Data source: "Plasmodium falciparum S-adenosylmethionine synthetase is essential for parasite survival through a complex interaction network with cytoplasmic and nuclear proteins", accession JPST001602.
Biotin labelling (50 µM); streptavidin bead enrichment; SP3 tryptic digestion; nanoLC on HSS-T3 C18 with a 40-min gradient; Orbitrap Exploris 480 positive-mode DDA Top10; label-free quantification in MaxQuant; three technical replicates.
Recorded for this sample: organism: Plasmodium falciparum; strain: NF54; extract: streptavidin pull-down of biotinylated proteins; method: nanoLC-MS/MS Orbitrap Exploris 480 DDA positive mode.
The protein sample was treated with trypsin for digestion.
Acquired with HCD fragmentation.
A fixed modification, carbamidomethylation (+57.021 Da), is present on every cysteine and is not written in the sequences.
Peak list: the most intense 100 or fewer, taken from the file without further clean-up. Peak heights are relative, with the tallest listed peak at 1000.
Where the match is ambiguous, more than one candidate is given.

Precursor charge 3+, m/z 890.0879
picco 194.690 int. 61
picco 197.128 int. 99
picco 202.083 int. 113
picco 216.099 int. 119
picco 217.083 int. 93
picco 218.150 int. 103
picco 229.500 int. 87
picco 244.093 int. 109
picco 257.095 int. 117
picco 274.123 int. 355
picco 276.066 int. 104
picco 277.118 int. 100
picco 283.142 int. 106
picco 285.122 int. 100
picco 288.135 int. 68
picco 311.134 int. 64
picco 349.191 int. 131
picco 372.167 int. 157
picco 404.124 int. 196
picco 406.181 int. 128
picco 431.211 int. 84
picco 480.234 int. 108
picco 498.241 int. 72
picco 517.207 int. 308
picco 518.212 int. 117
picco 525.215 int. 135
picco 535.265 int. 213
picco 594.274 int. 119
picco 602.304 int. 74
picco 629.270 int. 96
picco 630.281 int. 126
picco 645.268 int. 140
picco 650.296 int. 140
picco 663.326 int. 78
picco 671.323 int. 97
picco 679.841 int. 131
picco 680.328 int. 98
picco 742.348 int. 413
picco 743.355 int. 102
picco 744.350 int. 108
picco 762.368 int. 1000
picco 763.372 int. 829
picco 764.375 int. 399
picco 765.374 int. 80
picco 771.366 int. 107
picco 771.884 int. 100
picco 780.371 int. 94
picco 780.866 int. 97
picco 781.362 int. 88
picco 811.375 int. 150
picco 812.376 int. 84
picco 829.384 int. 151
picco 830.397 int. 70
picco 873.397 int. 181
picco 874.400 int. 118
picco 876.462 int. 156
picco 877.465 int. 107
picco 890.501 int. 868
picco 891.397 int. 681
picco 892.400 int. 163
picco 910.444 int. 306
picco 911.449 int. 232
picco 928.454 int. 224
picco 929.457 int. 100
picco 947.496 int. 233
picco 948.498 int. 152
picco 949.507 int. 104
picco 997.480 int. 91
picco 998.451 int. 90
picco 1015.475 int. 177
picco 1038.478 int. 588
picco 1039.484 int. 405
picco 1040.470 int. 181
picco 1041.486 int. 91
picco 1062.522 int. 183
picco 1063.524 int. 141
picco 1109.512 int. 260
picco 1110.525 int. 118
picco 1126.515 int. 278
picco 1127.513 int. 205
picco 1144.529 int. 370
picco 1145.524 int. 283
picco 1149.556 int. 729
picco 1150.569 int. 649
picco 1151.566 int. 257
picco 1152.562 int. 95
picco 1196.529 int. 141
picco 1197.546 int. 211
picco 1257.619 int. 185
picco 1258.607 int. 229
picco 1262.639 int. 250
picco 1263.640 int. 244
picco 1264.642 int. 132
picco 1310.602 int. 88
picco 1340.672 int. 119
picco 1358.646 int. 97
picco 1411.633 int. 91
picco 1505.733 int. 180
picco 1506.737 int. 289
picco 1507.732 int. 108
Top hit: AYHEQLSVSEITNSAFEPANMMAK [0.99]
Mods: none
Theoretical neutral mass: 2667.2309 Da
Mass error: +4.1 ppm
Explained intensity: 44%
Bonds covered: 17 of 23
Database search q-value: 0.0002
Annotation: 202.083 [internal NS], 216.099 [internal TN], 217.083 [internal SE], 218.150 [y2], 277.118 [internal FE], 283.142 [internal PAN], 349.191 [y3], 372.167 [b3], 431.211 [internal SEIT], 480.234 [y4], 594.274 [y5], 629.270 [b5], 671.323 [b12-17^2], 679.841 [b12^2], 742.348 [b6], 743.355 [b6 iso1], 762.368 [y7], 771.366 [b14-18^2], 780.371 [b14^2], 780.866 [b14^2 iso1], 781.362 [b14^2 iso2], 811.375 [b7-18], 812.376 [b7-18 iso1], 829.384 [b7], 873.397 [y8-18], 874.400 [y8-18 iso1], 910.444 [b8-18], 911.449 [b8-18 iso1], 928.454 [b8], 929.457 [b8 iso1], 997.480 [b9-18], 998.451 [b9-17], 1015.475 [b9], 1038.478 [y9], 1039.484 [y9 iso1], 1109.512 [y10], 1110.525 [y10 iso1], 1126.515 [b10-18], 1127.513 [b10-18 iso1], 1144.529 [b10], 1145.524 [b10 iso1], 1196.529 [y11], 1257.619 [b11], 1310.602 [y12], 1340.672 [b12-18], 1358.646 [b12], 1411.633 [y13]
Probable co-eluting peptide: ICDQISDAILDSCLR/2 at m/z 889.93, with 274.123 [b2], 517.207 [b4], 535.265 [y4], 650.296 [y5], 763.372 [y6], 876.462 [y7], 947.496 [y8], 1062.522 [y9], 1149.556 [y10], 1262.639 [y11], 1505.733 [y13]